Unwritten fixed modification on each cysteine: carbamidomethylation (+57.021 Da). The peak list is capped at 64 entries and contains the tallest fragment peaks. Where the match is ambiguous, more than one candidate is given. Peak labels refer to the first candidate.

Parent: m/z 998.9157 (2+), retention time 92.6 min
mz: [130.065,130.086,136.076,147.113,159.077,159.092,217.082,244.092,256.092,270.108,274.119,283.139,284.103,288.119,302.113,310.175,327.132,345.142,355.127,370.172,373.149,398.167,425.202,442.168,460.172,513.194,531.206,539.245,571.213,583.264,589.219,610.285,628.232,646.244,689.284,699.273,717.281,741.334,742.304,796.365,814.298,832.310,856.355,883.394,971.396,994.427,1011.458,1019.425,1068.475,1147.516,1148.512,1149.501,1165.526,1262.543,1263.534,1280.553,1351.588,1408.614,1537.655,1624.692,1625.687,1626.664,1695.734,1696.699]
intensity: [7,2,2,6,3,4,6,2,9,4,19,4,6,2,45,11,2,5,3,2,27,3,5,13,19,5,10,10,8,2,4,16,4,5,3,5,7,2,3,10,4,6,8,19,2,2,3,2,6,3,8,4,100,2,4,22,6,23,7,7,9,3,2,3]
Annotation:
y1 147.113
y2 310.175
y3 425.202
y4 539.245
y5 610.285
y6 796.365
y7 883.394
y8 1011.458
y9 1068.475
y10 1165.526
y10++ 583.264
y11 1280.553
y12 1351.588
y13 1408.614
y14 1537.655
y15 1624.692
y16 1695.734
b2 302.113
b3 373.149
b5 589.219
b6 646.244
b7 717.281
b8 832.310
y1-NH3 130.086
y8-NH3 994.427
y10-H2O 1147.516
y10-NH3 1148.512
y11-H2O 1262.543
y11-NH3 1263.534
b2-H2O 284.103
b4-H2O 442.168
b5-H2O 571.213
b6-H2O 628.232
b7-H2O 699.273
b8-H2O 814.298
a2 274.119
a7 689.284
int. AS 159.077
int. SE 217.082
int. GAD 244.092
int. DPG 270.108
int. PGQ 283.139
int. ASE 288.119
int. ASEG 345.142
int. PGQS 370.172
int. DPGQ 398.167
Y immonium 136.076
W immonium 159.092
y15 13C 1625.687
Proposed peptide: DWASEGADPGQSWANDYK, confident, 99%
Modified residues: none; Elemental formula: C87H117N23O32; Monoisotopic mass: 1995.8235 Da; Precursor error: -3.3 ppm; Protein match: Probable acyltransferase (metX, Q1M812); Protein positions: 261-278; Precursor neutral mass: 1995.817 Da

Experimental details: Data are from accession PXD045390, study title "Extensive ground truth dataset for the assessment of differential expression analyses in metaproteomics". Cleavage enzyme: trypsin. Note that the data were acquired on Orbitrap Exploris 480 with HCD fragmentation.